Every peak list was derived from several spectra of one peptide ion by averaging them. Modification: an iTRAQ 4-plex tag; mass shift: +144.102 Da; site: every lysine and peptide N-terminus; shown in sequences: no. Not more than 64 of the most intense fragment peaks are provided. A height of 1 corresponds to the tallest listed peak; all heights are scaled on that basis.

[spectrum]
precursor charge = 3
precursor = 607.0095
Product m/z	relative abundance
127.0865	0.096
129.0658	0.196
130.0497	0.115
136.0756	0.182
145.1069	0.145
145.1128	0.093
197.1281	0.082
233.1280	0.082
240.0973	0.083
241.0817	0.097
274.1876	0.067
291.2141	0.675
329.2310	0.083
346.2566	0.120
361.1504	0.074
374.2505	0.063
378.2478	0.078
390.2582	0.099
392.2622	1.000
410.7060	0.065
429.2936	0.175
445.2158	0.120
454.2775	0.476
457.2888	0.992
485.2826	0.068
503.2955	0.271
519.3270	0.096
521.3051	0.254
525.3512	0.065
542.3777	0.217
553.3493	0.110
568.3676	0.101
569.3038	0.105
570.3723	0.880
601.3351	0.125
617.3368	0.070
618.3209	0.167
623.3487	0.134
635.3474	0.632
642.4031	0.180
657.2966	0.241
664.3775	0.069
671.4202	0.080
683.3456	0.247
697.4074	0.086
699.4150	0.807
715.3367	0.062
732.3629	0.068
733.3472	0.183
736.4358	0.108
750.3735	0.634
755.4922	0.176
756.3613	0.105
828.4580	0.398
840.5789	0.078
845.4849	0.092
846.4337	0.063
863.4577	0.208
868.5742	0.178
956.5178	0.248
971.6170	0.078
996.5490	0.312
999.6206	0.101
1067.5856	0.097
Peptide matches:
  RLVELLMHNDYK: high, 99%
Calculated monoisotopic mass: 1818.0066 Da; Backbone bonds with an ion: 8 of 11; Order taken from the database: R1-E4
Peaks accounted for: 291.2141 y1 | 454.2775 y2 | 569.3038 y3 | 683.3456 y4 | 410.7060 y5++ | 642.4031 b4 | 755.4922 b5 | 378.2478 b5++ | 868.5742 b6 | 999.6206 b7 | 274.1876 y1-NH3 | 840.5789 a6 | 971.6170 a7 | 601.3351 prec-NH3+++ | 136.0756 Imm-Y | 145.1069 cleaved tag

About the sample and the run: Derived from Plasmodium falciparum. Fragmentation | HCD.